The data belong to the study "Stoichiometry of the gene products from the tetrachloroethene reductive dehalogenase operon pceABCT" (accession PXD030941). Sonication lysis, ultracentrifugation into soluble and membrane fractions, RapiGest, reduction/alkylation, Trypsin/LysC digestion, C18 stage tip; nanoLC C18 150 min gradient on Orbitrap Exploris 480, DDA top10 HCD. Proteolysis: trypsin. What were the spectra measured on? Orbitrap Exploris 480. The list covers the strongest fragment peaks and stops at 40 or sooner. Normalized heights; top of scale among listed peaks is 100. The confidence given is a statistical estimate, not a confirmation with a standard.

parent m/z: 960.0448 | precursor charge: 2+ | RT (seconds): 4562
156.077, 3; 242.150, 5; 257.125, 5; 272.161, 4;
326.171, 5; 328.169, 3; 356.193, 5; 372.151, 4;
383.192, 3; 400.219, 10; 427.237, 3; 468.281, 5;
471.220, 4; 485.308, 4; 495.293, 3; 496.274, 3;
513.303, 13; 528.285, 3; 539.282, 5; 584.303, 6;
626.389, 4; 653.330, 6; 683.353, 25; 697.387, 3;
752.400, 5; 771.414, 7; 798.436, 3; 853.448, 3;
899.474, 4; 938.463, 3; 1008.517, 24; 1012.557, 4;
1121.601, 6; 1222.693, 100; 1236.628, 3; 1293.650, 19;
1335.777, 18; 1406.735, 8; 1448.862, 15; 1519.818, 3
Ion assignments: y6 at 771.414; y7 +Q at 899.474; y8 +I at 1012.557; y10 +PI at 1222.693; y11 +L at 1335.777; y12 +L at 1448.862; b4 at 372.151; b5 +V at 471.220; b6 +L at 584.303; b7 +L at 697.387; internal IQ at 242.150
Peptide: GGQEVLLPIIQPAELWR (prob. 0.90)
Modifications: none
Molecular formula: C89H143N23O24
Monoisotopic mass: 1918.0676 Da
Precursor error: +3.9 ppm
Explained intensity: 47%
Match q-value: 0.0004
Observed mass: 1918.075 Da